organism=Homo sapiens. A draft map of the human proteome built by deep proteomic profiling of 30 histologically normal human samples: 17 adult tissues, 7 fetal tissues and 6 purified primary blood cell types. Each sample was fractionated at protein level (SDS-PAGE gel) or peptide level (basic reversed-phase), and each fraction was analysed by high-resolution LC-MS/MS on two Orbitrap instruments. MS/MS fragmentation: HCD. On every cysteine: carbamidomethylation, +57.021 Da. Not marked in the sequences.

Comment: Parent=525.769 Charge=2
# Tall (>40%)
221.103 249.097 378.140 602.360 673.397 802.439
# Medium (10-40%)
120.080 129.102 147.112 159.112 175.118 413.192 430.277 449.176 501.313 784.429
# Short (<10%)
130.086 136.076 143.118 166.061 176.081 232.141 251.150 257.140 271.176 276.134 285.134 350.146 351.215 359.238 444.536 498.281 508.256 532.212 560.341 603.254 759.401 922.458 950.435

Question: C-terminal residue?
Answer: Arginine (R).

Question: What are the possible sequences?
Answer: (-17.03)-QHEATAAALR
Assignment confidence: secure

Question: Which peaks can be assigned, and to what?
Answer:
- 175.118: y1+
- 359.238: y3+
- 430.277: y4+
- 501.313: y5+
- 602.360: y6+
- 673.397: y7+
- 802.439: y8+
- 249.097: b2+
- 378.140: b3+
- 449.176: b4+
- 271.176: y2-NH3+
- 784.429: y8-H2O+
- 532.212: b5-H2O+
- 603.254: b6-H2O+
- 221.103: a2+
- 350.146: a3+